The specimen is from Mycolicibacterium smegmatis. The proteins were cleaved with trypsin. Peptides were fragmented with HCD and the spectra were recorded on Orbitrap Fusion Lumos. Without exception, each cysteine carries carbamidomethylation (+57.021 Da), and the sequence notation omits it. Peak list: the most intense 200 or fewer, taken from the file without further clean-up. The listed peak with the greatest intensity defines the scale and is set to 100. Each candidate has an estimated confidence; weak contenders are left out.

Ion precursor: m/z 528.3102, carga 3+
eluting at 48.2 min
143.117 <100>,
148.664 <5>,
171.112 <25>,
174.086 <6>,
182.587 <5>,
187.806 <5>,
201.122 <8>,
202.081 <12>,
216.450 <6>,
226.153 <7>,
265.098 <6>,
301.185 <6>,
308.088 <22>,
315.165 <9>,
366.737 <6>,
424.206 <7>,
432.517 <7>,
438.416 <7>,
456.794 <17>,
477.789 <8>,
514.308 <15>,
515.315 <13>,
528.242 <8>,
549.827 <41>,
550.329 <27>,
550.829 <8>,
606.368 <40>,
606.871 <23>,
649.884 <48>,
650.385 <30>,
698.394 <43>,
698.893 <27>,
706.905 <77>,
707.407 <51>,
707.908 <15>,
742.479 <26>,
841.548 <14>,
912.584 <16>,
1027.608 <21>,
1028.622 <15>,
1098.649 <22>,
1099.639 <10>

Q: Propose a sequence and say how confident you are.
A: GLNSLADAVKVTLGPK 99%

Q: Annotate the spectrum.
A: [(143.117, "a(2)"), (706.905, "y(14)++"), (707.407, "y(14)++ isotope"), (649.884, "y(13)++"), (698.394, "y(14)-NH3++"), (549.827, "y(11)++"), (606.368, "y(12)++"), (650.385, "y(13)++ isotope"), (550.329, "y(11)++ isotope"), (698.893, "y(14)-NH3++ isotope"), (742.479, "y(7)"), (171.112, "b(2)"), (606.871, "y(12)++ isotope"), (1098.649, "y(11)"), (1027.608, "y(10)"), (456.794, "y(9)++"), (912.584, "y(9)"), (514.308, "y(10)++"), (707.908, "y(14)++ 2nd isotope"), (841.548, "y(8)"), (202.081, "int(NS)"), (315.165, "int(LNS)"), (201.122, "int(SL)"), (550.829, "y(11)++ 2nd isotope"), (226.153, "y(2)-H2O"), (174.086, "int(NS-CO)"), (301.185, "y(3)")]

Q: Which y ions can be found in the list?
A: y3, y7, y8, y9, y10, y11, y12, y13 and y14.